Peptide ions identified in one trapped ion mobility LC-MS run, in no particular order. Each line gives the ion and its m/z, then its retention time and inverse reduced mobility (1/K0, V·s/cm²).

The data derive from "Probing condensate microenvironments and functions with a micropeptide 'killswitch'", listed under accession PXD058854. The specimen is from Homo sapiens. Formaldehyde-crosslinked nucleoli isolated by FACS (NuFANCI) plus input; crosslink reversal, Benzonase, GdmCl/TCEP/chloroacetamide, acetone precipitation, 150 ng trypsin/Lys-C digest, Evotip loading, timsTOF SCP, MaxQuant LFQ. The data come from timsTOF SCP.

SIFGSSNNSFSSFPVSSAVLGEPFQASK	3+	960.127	57.3	1.171
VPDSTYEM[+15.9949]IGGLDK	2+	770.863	29.8	1.030
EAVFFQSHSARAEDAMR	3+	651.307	25.6	0.929
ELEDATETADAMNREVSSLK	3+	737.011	37.6	0.994
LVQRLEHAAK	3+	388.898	12.2	0.695
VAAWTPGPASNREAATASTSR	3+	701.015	21.9	0.909
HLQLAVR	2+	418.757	19.4	0.781
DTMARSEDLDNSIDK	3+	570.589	20.8	0.806
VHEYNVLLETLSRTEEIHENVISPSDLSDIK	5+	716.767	52.7	0.963
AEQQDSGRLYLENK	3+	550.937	18.5	0.849
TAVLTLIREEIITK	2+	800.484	48.0	1.099
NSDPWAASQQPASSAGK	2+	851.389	20.6	1.052
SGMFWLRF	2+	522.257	55.4	0.840
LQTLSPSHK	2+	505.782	13.4	0.852
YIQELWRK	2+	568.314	27.2	0.908
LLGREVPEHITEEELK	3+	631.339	29.9	0.913
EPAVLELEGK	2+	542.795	32.0	0.887
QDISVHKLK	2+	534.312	17.2	0.887
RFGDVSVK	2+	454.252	17.1	0.833
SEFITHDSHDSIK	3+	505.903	16.6	0.778
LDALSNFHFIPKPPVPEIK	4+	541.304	48.3	0.844
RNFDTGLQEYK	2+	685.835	21.9	0.981
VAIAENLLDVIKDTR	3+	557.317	51.8	0.830
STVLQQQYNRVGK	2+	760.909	20.1	1.040
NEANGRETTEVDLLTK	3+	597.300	26.7	0.813
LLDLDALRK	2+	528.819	35.2	0.880
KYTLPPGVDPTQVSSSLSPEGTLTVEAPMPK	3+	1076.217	47.2	1.097
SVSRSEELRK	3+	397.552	10.8	0.696
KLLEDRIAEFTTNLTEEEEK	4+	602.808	42.5	0.867
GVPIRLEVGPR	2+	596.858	31.6	0.949
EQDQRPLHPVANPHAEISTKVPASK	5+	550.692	20.6	0.911
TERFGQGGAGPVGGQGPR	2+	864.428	17.5	1.062
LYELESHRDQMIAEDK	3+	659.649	24.6	0.905
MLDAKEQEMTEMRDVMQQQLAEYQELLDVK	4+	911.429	59.7	1.095
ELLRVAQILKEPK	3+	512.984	36.5	0.830
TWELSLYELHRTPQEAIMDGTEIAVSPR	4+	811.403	50.9	1.026
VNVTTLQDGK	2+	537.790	19.7	0.862
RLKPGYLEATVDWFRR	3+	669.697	40.4	0.987
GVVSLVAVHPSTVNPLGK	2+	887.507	40.4	1.206
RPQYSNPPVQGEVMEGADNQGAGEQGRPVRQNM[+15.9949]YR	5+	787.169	22.9	0.984
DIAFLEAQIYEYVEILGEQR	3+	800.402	64.4	1.010
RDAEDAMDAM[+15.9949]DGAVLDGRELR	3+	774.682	38.6	1.018
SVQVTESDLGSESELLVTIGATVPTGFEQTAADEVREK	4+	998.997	60.1	1.199
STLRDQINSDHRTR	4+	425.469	12.4	0.717
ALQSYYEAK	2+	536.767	19.6	0.888
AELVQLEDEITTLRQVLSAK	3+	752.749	61.5	0.999
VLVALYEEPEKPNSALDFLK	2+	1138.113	49.5	1.338
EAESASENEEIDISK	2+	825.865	20.8	1.034
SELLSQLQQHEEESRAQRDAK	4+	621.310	24.8	0.847
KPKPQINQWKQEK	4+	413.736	12.5	0.756
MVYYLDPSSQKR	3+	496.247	26.9	0.823
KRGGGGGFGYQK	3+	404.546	11.3	0.747
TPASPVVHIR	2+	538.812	20.3	0.891
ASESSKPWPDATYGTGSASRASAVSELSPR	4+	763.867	32.0	1.050
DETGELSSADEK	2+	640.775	14.7	0.932
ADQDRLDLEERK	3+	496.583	15.8	0.784
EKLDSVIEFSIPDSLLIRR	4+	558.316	53.1	0.846